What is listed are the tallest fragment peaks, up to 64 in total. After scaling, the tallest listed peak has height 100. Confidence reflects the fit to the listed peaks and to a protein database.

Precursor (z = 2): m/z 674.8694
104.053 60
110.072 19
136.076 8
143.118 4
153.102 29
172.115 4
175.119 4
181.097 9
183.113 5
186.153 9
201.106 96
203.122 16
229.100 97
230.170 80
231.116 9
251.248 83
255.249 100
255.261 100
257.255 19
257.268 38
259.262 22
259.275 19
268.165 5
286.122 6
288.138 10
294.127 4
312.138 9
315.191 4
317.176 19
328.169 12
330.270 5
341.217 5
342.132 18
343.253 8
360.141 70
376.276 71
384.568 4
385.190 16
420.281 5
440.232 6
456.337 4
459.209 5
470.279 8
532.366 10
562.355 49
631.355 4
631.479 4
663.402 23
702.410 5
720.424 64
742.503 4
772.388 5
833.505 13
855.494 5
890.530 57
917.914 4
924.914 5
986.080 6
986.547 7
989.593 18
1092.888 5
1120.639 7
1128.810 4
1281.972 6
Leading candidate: MPMVGLGTWK[TMT6plex]
Reliability: 0.99
Other possibilities: none close
Modifications: a TMT 6/10/11-plex tag on K10
Molecular formula: C59[13C]4H102N13[15N]O14S2
Precursor error: -0.3 ppm
Explained intensity: 56%
Precursor neutral mass: 1347.724 Da
Residues the ladder does not order: M1-P2
Identified fragments:
376.276	y1
562.355	y2
663.402	y3
720.424	y4
833.505	y5
890.530	y6
989.593	y7
1120.639	y8
229.100	b2
360.141	b3
459.209	b4
702.410	y4-H2O
342.132	b3-H2O
201.106	a2
203.122	int(MV-CO)
231.116	int(MV)
288.138	int(MVG)
328.169	int(PMV)
385.190	int(PMVG)
104.053	immonium M
230.170	cleaved tag

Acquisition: Organism: Cyprinodon variegatus. Sample details: run type: fraction series; material: liver; sex: male; TMT mix: 5 ethinyl estradiol 100 ng/L pools and 5 solvent control (DMSO) pools; time: 7 days exposure. The sample was digested using trypsin. The instrument in this experiment was LTQ Orbitrap Elite.